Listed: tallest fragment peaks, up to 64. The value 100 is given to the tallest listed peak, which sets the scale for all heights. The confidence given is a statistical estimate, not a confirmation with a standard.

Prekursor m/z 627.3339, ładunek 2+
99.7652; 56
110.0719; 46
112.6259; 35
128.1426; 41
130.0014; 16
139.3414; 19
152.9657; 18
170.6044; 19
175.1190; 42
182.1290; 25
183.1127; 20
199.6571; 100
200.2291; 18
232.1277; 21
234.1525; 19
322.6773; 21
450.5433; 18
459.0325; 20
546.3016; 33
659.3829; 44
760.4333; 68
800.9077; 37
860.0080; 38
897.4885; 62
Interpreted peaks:
175.1190 → y1 +R
546.3016 → y4 +NEK
659.3829 → y5 +L
760.4333 → y6 +T
897.4885 → y7 +H
110.0719 → Imm-H
Potential peptides:
  QVEHTLNEKR: 99%
Modifications: none; Calculated mass: 1252.6524 Da; Precursor error: +0.7 ppm; Intensity explained: 35%; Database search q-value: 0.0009; From protein: cAMP-dependent protein kinase (C7DPD5); Protein's organism: Schistosoma mansoni

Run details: The material is from Schistosoma mansoni. Sample details: material: esophageal fragment; time: adult, 45 days after mouse infection. Proteolysis was carried out with trypsin.